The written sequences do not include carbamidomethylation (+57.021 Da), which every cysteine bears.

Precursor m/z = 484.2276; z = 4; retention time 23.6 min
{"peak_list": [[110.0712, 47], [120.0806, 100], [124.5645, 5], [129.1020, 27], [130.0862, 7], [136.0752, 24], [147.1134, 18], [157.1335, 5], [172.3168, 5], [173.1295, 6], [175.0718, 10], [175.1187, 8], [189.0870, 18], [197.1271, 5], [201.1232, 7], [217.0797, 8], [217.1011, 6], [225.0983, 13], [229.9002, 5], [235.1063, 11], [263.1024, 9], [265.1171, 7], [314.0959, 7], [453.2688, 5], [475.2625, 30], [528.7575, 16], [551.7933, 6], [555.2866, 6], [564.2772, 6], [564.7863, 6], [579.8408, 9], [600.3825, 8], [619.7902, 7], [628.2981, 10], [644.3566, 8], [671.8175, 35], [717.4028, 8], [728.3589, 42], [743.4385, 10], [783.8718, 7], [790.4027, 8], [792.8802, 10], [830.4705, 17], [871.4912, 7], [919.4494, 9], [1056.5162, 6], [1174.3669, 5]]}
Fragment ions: y1 (147.1134), y6 (790.4027), y7 (919.4494), y8 (1056.5162), y8^2+ (528.7575), y9^2+ (564.2772), y10^2+ (628.2981), y11^2+ (671.8175), y12^2+ (728.3589), y13^2+ (792.8802), b2 (263.1024), y1-H2O (129.1020), y1-NH3 (130.0862), y10-NH3^2+ (619.7902), y13-H2O^2+ (783.8718), a2 (235.1063), internal-LS-CO (173.1295), internal-SE-CO (189.0870), internal-LS (201.1232), internal-SE (217.0797), H immonium (110.0712), F immonium (120.0806)
Rank 1: FDSELSQAHEETQREK (near certain)
Formula: C80H124N24O32 | Theoretical neutral mass: 1932.8813 Da | Matched intensity: 65% | Bond coverage: 10 of 15 | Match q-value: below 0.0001 | Protein: Unconventional myosin-XVIIIa (Myo18a, Q9JMH9) | Observed mass: 1932.881 Da | Order not fixed by the main ion series: F1-D2, E11-E15

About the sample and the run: Species in the dataset: Homo sapiens and Mus musculus. Sample conditions: strain: C57BL/6; material: cerebellum; genotype: Sacs knockout; extract: whole tissue lysate (8 M urea); method: Orbitrap Exploris 480. Protease for the digest: trypsin. The fragmentation method was HCD.